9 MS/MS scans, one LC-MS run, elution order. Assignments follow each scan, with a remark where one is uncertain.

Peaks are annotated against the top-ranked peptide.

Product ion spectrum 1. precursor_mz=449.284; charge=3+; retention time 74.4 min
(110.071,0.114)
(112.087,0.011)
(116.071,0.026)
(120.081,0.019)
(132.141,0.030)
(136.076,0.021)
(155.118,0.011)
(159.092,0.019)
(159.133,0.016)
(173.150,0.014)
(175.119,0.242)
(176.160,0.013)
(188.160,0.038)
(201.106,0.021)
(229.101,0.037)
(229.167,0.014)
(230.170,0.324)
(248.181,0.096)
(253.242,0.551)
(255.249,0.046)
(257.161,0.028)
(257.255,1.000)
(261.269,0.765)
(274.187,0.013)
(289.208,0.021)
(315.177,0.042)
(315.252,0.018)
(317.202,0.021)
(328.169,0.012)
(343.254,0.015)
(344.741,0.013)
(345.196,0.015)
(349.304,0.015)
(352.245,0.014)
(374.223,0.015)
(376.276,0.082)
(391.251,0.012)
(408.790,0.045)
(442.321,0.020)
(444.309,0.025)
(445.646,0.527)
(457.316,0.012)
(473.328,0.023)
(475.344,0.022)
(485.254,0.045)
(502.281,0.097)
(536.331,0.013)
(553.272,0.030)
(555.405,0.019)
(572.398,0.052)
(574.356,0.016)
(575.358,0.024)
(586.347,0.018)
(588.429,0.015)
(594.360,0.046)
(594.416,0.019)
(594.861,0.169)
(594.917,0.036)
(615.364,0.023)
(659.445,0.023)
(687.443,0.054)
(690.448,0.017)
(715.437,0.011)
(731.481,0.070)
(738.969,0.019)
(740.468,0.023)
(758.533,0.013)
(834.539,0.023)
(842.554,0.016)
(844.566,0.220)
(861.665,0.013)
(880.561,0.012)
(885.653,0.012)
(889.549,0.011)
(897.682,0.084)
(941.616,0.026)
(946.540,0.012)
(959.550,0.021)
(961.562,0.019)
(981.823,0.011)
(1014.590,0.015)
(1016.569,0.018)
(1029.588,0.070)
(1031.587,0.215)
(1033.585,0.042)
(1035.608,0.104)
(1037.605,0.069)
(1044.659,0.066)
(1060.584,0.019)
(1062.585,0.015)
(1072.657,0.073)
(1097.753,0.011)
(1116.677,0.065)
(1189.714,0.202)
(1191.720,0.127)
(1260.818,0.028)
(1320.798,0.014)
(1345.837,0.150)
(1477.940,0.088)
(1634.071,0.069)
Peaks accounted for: immonium R-NH3 = 112.087 | y1 = 175.119 | intact tag = 230.170 | y2-NH3 = 257.161 | y2 = 274.187 | a1 = 289.208 | b1 = 317.202 | b2 = 374.223 | y4-NH3 = 485.254 | y4 = 502.281 | y5 = 615.364 | b3 = 731.481 | b4 = 844.566 | b5 = 941.616 | a6 = 1044.659 | b6 = 1072.657 | prec = 1345.837
Proposed sequence: (+229.16)-SGK(+229.16)LPMVR (fairly confident)
PTMs: a TMT 6/10/11-plex tag on the N-terminus and a TMT 6/10/11-plex tag on K3
Molecular formula: C54[13C]8H110N14[15N]2O14S
Observed mass: 1344.830 Da

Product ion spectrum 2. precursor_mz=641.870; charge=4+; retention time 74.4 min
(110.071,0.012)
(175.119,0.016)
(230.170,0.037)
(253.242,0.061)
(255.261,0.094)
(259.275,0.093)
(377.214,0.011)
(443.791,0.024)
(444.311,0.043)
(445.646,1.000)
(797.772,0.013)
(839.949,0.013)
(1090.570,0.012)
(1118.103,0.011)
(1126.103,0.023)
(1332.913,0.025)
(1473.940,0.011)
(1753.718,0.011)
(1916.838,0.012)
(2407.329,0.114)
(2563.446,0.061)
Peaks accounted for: y1 = 175.119 | intact tag = 230.170 | y3 = 377.214 | b4^2 = 443.791 | y14^2 = 839.949
Proposed sequence: (+229.16)-AK(+229.16)LDTSSNGPSSK(+229.16)LNTTR (tentative)
Observed mass: 2563.451 Da

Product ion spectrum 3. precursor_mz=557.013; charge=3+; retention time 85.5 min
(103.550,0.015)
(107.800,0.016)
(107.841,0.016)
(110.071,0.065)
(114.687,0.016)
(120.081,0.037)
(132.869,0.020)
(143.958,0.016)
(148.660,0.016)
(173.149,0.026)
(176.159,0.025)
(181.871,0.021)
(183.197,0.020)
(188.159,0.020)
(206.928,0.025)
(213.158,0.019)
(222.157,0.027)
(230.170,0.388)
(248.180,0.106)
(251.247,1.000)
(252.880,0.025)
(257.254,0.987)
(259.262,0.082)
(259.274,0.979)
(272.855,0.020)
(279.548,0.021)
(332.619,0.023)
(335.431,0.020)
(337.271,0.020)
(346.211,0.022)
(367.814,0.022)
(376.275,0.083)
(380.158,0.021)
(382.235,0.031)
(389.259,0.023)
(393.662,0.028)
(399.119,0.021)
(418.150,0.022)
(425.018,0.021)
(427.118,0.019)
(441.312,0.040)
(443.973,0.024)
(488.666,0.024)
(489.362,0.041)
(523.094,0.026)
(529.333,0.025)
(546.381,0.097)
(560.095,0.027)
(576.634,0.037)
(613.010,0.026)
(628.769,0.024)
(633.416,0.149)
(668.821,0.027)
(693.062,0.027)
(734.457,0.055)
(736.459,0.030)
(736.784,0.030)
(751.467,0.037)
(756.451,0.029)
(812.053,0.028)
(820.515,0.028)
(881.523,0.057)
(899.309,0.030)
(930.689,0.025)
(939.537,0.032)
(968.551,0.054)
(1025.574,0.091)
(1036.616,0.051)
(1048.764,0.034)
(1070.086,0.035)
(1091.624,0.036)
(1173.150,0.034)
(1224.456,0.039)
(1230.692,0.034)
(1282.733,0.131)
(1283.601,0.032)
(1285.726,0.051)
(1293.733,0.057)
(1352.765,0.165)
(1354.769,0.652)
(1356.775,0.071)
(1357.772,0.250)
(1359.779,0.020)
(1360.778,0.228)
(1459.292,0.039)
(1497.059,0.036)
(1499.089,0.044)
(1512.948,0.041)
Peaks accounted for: immonium F = 120.081 | intact tag = 230.170 | y1 = 376.275 | y2 = 489.362 | y3 = 546.381 | y4 = 633.416 | y5 = 734.457 | y6 = 881.523 | y7 = 968.551 | y8 = 1025.574 | b6 = 1036.616 | b9 = 1293.733
Proposed sequence: (+229.16)-GK(+229.16)GSFTSGLK(+229.16) (fairly confident)
PTMs: a TMT 6/10/11-plex tag on the N-terminus, a TMT 6/10/11-plex tag on K2 and a TMT 6/10/11-plex tag on K10
Molecular formula: C67[13C]12H132N15[15N]3O20
Observed mass: 1668.017 Da

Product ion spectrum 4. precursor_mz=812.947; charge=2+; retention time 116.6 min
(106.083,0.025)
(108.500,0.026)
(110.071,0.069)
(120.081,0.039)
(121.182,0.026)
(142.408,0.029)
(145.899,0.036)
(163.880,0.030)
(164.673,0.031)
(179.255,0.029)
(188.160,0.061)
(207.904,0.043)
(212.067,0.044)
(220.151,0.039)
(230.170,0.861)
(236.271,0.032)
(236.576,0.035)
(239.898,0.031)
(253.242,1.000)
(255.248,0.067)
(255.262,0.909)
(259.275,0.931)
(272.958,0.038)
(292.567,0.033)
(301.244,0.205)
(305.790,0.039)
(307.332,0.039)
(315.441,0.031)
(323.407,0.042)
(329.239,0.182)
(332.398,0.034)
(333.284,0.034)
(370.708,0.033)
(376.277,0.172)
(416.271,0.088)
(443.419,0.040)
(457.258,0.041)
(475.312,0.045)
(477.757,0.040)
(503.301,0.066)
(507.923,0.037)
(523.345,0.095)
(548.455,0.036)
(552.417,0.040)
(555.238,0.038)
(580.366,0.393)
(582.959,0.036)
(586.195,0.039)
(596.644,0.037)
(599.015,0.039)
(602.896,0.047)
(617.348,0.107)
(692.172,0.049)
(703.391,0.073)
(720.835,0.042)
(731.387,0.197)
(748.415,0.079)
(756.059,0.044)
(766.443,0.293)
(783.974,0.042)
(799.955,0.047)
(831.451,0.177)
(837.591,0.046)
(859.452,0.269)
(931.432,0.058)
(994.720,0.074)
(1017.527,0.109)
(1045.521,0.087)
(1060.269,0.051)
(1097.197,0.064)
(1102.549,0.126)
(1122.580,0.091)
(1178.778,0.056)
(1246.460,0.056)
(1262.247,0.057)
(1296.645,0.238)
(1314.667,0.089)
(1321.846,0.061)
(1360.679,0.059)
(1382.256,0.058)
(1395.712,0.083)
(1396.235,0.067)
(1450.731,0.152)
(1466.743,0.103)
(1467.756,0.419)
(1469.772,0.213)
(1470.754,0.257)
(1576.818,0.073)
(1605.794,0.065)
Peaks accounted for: immonium F = 120.081 | intact tag = 230.170 | a1 = 301.244 | b1 = 329.239 | y1 = 376.277 | b2 = 416.271 | a3 = 475.312 | b3 = 503.301 | y2 = 523.345 | y3 = 580.366 | b4 = 617.348 | a5 = 703.391 | b5 = 731.387 | y4 = 766.443 | a6 = 831.451 | b6 = 859.452 | a7 = 1017.527 | b7 = 1045.521 | b8 = 1102.549 | y7 = 1122.580 | y9 = 1296.645
Proposed sequence: (+229.16)-VSSNNQWGFK(+229.16) (confident)
PTMs: a TMT 6/10/11-plex tag on the N-terminus and a TMT 6/10/11-plex tag on K10
Molecular formula: C68[13C]8H115N17[15N]2O20
Observed mass: 1623.879 Da

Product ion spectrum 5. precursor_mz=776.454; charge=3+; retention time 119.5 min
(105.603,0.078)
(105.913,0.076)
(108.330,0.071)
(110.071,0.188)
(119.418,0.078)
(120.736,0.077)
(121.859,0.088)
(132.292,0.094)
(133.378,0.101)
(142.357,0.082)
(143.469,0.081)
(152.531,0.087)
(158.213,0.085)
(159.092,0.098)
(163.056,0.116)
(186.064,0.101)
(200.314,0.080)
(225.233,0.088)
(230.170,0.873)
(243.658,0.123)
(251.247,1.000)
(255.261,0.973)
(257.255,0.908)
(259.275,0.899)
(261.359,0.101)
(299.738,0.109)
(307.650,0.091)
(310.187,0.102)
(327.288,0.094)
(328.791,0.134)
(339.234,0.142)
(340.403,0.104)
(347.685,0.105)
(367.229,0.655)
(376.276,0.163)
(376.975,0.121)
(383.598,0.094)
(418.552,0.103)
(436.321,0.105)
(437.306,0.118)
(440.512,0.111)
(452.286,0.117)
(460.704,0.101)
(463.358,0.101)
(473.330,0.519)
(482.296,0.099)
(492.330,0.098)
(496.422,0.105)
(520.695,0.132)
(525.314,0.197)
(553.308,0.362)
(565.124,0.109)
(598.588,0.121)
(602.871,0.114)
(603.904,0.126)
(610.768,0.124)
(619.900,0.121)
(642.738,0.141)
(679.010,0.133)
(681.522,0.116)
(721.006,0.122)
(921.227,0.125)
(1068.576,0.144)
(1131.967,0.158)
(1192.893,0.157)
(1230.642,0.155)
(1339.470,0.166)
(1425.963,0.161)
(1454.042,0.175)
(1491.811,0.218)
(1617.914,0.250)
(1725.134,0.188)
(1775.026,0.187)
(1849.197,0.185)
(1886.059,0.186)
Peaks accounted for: immonium H = 110.071 | immonium W = 159.092 | intact tag = 230.170 | a1 = 339.234 | b1 = 367.229 | y1 = 376.276 | y2 = 473.330 | a2 = 525.314 | b2 = 553.308 | y12 = 1775.026
Proposed sequence: (+229.16)-HWPFTVVNDATK(+229.16)PK(+229.16) (fairly confident)
PTMs: a TMT 6/10/11-plex tag on the N-terminus, a TMT 6/10/11-plex tag on K12 and a TMT 6/10/11-plex tag on K14
Molecular formula: C101[13C]12H174N23[15N]3O26
Observed mass: 2326.340 Da

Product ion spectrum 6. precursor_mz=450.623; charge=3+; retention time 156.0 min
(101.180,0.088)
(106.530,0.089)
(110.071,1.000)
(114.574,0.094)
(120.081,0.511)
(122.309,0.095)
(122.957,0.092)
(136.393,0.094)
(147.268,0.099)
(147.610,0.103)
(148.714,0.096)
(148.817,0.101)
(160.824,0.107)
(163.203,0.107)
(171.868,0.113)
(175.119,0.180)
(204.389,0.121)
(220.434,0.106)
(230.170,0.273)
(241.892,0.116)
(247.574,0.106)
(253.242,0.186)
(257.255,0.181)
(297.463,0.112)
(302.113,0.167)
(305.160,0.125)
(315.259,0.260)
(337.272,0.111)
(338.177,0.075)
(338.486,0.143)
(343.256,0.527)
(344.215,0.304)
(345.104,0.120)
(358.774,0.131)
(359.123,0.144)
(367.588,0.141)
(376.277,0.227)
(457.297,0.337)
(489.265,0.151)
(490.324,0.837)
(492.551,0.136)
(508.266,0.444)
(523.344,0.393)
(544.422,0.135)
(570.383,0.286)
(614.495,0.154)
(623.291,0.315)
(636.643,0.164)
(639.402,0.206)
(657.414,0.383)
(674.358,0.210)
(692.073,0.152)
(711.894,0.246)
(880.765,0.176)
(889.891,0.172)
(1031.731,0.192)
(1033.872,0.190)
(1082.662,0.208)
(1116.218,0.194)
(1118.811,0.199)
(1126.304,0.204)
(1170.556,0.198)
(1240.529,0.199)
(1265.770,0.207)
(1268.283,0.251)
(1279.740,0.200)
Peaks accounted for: immonium F = 120.081 | intact tag = 230.170 | b1 = 344.215 | y1 = 376.277 | b2 = 457.297 | y2 = 523.344 | b3 = 570.383 | b4-H2O = 639.402 | b4 = 657.414
Proposed sequence: (+229.16)-NLLSVAFK(+229.16) (confident)
PTMs: a TMT 6/10/11-plex tag on the N-terminus and a TMT 6/10/11-plex tag on K8
Molecular formula: C58[13C]8H110N12[15N]2O15
Observed mass: 1348.847 Da

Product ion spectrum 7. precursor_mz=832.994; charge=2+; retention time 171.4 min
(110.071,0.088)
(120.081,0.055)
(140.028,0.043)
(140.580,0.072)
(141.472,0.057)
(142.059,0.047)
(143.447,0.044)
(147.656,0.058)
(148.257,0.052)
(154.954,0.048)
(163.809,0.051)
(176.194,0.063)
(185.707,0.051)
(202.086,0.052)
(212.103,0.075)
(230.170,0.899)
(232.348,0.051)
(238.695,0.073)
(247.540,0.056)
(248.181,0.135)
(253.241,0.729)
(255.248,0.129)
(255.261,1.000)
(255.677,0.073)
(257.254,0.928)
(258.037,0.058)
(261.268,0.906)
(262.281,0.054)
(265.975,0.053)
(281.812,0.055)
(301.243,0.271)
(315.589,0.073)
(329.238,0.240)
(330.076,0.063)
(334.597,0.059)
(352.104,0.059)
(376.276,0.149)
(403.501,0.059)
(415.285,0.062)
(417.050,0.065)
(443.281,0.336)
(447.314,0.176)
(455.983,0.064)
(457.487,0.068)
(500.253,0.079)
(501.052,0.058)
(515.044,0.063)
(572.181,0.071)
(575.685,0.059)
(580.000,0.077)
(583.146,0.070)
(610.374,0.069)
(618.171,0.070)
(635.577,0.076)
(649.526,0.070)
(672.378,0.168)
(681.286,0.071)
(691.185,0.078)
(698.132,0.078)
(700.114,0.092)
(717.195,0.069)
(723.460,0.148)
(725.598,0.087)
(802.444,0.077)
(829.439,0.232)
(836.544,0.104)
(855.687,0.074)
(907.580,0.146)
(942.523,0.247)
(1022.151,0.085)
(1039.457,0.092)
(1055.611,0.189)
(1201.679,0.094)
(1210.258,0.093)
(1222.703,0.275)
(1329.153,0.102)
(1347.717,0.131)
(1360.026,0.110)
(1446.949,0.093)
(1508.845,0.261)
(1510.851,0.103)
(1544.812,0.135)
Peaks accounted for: intact tag = 230.170 | a1 = 301.243 | b1 = 329.238 | y1 = 376.276 | a2 = 415.285 | b2 = 443.281 | y2 = 447.314 | int(PMSAL) = 500.253 | y3 = 610.374 | y4 = 723.460 | b6 = 829.439 | y5 = 836.544 | y6 = 907.580 | b7 = 942.523 | b8 = 1055.611 | y9 = 1222.703
Proposed sequence: (+229.16)-VNPMSALLYAK(+229.16) (confident)
PTMs: a TMT 6/10/11-plex tag on the N-terminus and a TMT 6/10/11-plex tag on K11
Molecular formula: C71[13C]8H131N15[15N]2O19S
Observed mass: 1663.973 Da

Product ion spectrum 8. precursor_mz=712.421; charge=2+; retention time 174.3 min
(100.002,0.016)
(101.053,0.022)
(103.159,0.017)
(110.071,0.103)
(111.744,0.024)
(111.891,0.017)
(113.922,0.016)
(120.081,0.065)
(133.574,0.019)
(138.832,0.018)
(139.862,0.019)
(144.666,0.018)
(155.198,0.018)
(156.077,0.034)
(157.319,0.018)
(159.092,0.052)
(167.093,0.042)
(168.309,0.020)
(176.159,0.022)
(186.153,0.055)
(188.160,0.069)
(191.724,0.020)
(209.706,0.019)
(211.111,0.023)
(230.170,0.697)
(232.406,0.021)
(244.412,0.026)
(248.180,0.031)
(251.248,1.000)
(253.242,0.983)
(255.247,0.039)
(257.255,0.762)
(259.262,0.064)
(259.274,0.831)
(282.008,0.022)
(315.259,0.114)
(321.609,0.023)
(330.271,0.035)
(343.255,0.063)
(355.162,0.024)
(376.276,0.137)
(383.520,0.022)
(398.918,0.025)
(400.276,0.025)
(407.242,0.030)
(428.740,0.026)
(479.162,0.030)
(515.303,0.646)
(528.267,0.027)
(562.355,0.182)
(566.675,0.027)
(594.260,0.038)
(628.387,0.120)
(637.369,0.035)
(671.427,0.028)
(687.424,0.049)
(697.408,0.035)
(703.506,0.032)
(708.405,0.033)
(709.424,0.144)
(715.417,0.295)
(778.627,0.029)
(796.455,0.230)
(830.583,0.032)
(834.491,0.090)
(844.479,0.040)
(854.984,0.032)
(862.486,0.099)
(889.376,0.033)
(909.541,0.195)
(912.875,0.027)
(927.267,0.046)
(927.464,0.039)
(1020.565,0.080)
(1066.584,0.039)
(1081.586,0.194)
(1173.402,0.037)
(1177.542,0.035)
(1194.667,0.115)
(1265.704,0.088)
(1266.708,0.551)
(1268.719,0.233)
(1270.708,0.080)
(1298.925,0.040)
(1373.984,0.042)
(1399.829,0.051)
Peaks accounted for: immonium F = 120.081 | immonium W = 159.092 | intact tag = 230.170 | a1 = 315.259 | b1 = 343.255 | y1 = 376.276 | b2 = 400.276 | b3 = 515.303 | y2 = 562.355 | b4 = 628.387 | a5 = 687.424 | b5-H2O = 697.408 | y3 = 709.424 | b5 = 715.417 | y4 = 796.455 | a6 = 834.491 | b6-H2O = 844.479 | b6 = 862.486 | y5 = 909.541 | y7 = 1081.586
Proposed sequence: (+229.16)-IGDISFWK(+229.16) (confident)
PTMs: a TMT 6/10/11-plex tag on the N-terminus and a TMT 6/10/11-plex tag on K8
Molecular formula: C63[13C]8H108N12[15N]2O16
Observed mass: 1422.827 Da

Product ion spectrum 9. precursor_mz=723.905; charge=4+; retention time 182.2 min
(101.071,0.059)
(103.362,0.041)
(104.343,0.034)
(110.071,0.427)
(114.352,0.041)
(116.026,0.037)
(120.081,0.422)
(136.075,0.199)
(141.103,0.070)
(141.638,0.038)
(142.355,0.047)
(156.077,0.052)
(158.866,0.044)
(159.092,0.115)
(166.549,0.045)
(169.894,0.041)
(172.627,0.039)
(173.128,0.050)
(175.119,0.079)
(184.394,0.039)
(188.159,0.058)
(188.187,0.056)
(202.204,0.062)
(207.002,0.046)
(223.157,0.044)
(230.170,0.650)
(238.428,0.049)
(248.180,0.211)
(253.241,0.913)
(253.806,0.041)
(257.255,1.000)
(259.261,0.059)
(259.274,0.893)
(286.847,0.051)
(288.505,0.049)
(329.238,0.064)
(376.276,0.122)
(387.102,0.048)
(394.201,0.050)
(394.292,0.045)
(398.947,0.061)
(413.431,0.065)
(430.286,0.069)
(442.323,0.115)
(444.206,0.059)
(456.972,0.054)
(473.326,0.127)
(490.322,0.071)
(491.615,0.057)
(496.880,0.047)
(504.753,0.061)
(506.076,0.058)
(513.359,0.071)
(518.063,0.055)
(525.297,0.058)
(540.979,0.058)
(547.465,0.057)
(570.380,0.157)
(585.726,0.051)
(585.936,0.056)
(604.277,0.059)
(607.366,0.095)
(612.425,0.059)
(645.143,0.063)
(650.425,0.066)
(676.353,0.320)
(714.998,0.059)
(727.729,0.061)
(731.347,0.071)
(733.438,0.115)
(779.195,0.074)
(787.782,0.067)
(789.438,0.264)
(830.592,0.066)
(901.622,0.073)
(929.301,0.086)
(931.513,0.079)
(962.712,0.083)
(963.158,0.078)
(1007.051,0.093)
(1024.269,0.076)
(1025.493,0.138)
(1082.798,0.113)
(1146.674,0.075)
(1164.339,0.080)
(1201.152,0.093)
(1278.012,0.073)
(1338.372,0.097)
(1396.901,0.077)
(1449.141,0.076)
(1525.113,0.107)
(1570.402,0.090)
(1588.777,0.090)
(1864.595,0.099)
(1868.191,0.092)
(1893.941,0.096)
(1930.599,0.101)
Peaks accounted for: immonium F = 120.081 | intact tag = 230.170 | y1 = 376.276 | b2 = 430.286 | y2 = 473.326 | y7^2 = 650.425 | b4 = 676.353 | b5 = 789.438 | y3 = 830.592 | y8 = 1396.901
Proposed sequence: (+229.16)-TVMDLFNATNC(+57.02)PELNLK(+229.16)PK(+229.16) (fairly confident)
PTMs: a TMT 6/10/11-plex tag on the N-terminus, carbamidomethylation on C11, a TMT 6/10/11-plex tag on K17 and a TMT 6/10/11-plex tag on K19
Molecular formula: C120[13C]12H217N28[15N]3O36S2
Observed mass: 2891.591 Da

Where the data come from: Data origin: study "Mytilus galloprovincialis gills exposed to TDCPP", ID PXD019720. Biological source: Mytilus galloprovincialis. Gill proteins extracted in urea/thiourea/CHAPS, pooled (4 gills), acetone-precipitated, reduced, alkylated, trypsin-digested, TMT6plex-labelled, high-pH reversed-phase fractionated (8 fractions); nanoLC-MS/MS on an LTQ Orbitrap Elite. Experimental condition: run type: fraction series; material: gills; mixed conditions: control, solvent control (acetone) and TDCPP 10 µg/L at 7 and 28 days; extract: high pH reversed-phase peptide fraction; fraction: fraction 8. The proteins underwent trypsin digestion. Instrument of acquisition: LTQ Orbitrap Elite.